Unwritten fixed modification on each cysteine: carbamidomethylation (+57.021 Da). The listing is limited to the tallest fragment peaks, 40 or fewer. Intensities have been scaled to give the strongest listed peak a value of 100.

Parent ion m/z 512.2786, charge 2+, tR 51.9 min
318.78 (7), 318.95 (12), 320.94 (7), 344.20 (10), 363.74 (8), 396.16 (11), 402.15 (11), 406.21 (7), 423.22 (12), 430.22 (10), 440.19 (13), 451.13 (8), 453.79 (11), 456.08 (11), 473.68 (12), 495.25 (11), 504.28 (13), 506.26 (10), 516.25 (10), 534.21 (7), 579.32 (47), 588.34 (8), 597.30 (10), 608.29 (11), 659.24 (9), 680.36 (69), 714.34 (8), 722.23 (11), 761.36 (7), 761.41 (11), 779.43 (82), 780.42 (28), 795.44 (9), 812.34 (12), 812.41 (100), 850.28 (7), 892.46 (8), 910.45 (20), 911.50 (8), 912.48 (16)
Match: LMVTGVFEK
ID confidence: 0.99
Close rivals: nothing close
Mods: none
Molecular formula: C47H78N10O13S
Mass error: -4.3 ppm
Share of listed intensity explained: 40%
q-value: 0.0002
Source protein: NLR family pyrin domain containing 14 (NLRP14, A0A3Q1LRH3)
Precursor neutral mass: 1022.543 Da
Stretches of unproven order: G5-V6, F7-K9
What each peak is:
- 344.20: b3
- 423.22: y3
- 504.28: y4-H2O
- 579.32: y5
- 680.36: y6
- 761.41: y7-H2O
- 779.43: y7
- 892.46: y8-H2O
- 910.45: y8

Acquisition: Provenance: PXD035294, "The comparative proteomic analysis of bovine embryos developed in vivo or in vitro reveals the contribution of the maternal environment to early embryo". The sample comes from Bos taurus. The study compares the proteome of bovine embryos developed in vivo (recovered from superovulated, inseminated donors) with embryos produced in vitro, to assess the maternal contribution to early development. Pools of 4 grade-1 embryos at five stages (4-6 cell, 8-12 cell, morula, compact morula, blastocyst) were analysed by label-free quantitative nanoLC-MS/MS, with 3-4 pools per origin and stage. The sample: material: pool of 4 embryos; time: 8-12 cell stage. Proteolysis was carried out with trypsin. Analysis was carried out on timsTOF.